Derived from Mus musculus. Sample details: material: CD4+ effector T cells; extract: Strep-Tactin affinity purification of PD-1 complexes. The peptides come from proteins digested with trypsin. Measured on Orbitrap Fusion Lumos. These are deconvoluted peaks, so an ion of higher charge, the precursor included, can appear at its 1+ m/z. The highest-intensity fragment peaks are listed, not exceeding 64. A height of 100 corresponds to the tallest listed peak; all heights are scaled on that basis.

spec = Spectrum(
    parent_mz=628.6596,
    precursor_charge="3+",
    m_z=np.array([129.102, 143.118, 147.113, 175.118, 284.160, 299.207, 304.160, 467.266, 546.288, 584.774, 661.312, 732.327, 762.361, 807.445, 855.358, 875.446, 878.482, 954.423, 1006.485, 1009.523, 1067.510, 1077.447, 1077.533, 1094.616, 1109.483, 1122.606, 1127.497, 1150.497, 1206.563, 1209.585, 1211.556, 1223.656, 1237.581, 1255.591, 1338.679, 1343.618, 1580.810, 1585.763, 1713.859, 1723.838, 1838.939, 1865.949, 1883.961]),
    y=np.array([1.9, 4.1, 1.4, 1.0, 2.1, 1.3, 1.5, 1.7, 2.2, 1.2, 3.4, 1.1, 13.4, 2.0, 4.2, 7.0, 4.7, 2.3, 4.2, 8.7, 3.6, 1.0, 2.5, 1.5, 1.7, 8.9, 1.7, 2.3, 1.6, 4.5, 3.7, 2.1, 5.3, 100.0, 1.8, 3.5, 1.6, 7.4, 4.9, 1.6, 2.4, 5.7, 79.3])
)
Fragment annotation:
| m/z | ion |
|---|---|
| 175.118 | y1 +R |
| 304.160 | y2 +E |
| 546.288 | y4 +LE |
| 661.312 | y5 +D |
| 762.361 | y6 +T |
| 875.446 | y7 +I |
| 1006.485 | y8 +M |
| 1206.563 | y10 +EA |
| 1343.618 | y11 +H |
| 1585.763 | y13 +NK |
| 1713.859 | y14 +K |
| 299.207 | b2 +[Carbamidomethyl]-LK |
| 807.445 | b6 |
| 878.482 | b7 +A |
| 1009.523 | b8 +M |
| 1122.606 | b9 +I |
| 1223.656 | b10 +T |
| 1338.679 | b11 +D |
| 1580.810 | b13 +LE |
| 143.118 | a1 |
| 1094.616 | a9 |
| 1883.961 | p |
Candidate peptides: {"[Carbamidomethyl]-LKNKHEAMITDLEER": "65%", "LK[Carbamidomethyl]NKHEAMITDLEER": "20%", "something unlisted": "15%"}
Source protein: Myosin-9 (Myh9, Q8VDD5)
Precursor neutral mass: 1882.957 Da